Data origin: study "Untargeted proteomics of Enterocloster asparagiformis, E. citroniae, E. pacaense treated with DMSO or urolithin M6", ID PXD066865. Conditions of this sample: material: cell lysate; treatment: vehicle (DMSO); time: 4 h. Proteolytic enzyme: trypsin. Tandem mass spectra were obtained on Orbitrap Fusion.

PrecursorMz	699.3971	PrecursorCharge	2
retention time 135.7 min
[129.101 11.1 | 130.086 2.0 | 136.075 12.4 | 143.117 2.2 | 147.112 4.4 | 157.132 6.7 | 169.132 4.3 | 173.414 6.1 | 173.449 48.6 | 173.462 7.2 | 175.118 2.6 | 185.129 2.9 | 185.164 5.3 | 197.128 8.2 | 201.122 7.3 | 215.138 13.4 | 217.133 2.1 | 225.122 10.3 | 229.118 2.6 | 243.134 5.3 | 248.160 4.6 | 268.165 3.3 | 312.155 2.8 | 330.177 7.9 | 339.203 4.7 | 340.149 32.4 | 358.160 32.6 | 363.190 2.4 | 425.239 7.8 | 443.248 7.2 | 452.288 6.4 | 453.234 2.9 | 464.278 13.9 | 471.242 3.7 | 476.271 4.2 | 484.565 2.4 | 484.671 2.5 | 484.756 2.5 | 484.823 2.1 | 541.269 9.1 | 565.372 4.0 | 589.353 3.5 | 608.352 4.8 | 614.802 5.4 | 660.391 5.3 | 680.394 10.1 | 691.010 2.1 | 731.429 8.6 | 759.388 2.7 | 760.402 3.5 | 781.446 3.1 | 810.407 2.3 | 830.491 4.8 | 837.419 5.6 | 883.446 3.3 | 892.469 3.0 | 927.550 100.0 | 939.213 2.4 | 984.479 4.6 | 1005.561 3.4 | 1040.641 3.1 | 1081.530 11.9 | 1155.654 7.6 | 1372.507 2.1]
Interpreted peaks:
927.550  y(9)
358.160  b(3)
340.149  b(3)-18
464.278  y(9)^2
215.138  a(2)
129.101  y(1)-18
225.122  b(2)-18
731.429  y(7)
197.128  PV internal
425.239  DIPV internal
1155.654  y(11)
201.122  LD-28 internal
443.248  a(4)
157.132  AL-28 internal
452.288  PVAAL internal
243.134  b(2)
660.391  y(6)
830.491  y(8)
339.203  PVAA internal
248.160  y(2)
147.112  y(1)
169.132  PV-28 internal
476.271  y(4)
565.372  PVAALL internal
471.242  b(4)
589.353  y(5)
268.165  PVA internal
1040.641  y(10)
185.129  AL internal
453.234  b(4)-18
229.118  LD internal
363.190  y(3)
130.086  y(1)-17
Candidate: ELDIPVAALLDTK (prob. 0.99)
Modified residues: none | Formula: C63H108N14O21 | Calculated mass: 1396.7813 Da | Precursor mass error: -1.2 ppm | Intensity explained: 65% | Cleavages seen: 11 of 12 | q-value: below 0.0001 | Precursor neutral mass: 1396.780 Da | Stretches of unproven order: E1-L2